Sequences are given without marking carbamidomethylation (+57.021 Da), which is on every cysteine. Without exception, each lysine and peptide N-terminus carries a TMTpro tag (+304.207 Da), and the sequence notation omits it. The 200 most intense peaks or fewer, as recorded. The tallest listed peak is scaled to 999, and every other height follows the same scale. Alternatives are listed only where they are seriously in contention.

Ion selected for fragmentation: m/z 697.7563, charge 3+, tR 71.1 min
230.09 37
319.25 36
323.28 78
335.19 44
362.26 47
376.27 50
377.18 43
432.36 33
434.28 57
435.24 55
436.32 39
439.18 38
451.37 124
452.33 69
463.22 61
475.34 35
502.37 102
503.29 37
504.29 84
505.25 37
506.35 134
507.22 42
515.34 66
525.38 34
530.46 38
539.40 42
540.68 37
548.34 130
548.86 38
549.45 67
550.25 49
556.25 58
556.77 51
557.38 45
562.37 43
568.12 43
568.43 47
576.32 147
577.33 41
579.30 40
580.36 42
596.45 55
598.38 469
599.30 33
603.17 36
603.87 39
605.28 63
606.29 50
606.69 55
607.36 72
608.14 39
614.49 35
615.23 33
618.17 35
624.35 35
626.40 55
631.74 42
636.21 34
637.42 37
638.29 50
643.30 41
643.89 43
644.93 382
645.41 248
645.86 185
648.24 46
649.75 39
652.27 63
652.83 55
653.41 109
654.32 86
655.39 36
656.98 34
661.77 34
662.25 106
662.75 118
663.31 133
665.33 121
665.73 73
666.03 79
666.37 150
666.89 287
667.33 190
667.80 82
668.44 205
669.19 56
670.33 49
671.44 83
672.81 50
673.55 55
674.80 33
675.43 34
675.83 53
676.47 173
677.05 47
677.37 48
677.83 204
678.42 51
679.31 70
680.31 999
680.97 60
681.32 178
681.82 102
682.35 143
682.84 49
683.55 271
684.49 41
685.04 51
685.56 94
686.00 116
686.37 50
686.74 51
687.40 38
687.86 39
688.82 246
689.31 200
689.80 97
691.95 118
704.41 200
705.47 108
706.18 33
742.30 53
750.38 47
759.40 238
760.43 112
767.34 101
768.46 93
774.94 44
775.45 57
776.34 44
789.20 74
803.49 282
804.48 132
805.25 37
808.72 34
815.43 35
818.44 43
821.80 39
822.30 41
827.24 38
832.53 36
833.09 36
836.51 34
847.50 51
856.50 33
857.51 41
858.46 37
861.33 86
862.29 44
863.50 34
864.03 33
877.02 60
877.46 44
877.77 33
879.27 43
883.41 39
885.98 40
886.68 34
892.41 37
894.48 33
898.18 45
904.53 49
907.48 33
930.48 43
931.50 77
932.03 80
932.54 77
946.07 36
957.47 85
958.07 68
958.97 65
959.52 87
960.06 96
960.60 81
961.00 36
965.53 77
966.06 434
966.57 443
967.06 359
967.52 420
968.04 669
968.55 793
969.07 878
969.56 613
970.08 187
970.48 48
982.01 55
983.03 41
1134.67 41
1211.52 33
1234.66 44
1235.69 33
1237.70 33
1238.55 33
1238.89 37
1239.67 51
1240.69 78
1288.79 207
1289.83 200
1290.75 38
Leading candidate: GTLQVPKPFSGPVR
Estimated confidence: 90%
Modified residues: only the fixed ones
Chemical formula: C84[13C]14H161N21[15N]4O24
Share of listed intensity explained: 16%
Cleavages seen: 9 of 13
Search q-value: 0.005
Protein match: Oxysterol-binding protein-related protein 3 (OSBPL3, Q9H4L5)
Location: 287-300
Protein's organism: Homo sapiens
Marked peaks: 362.26 b1 | 515.34 y5 | 548.34 a3 | 576.32 b3 | 577.33 b3 isotope | 644.93 y9^2+ | 662.25 y6 | 666.89 b7^2+ | 676.47 a4 | 685.56 y10-H2O^2+ | 691.95 precursor-H2O^3+ | 704.41 b4 | 705.47 b4 isotope | 759.40 y7 | 760.43 y7 isotope | 803.49 b5 | 804.48 b5 isotope | 861.33 b11^2+ | 959.52 b13^2+ | 1288.79 y9 | 1289.83 y9 isotope

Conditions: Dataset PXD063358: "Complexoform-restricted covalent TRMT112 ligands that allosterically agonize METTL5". organism=Homo sapiens. Sample details: strain: Ramos; material: cells; extract: streptavidin enrichment of probe-labelled proteins (protein-directed ABPP); method: TMT multiplex, MS3, Orbitrap; multiplexed conditions: DMSO or competitors FWG-1A, FWG-1B, FWG-2A, FWG-2B (50 µM, 3 h) followed by alkyne probes FWG-3A, FWG-3B, FWG-4A, FWG-4B (10 µM, 1 h); fraction: 01. The protein sample was treated with trypsin for digestion. Fragment ions were generated by CID. Fragments were measured at unit resolution, so match them within 0.5 m/z.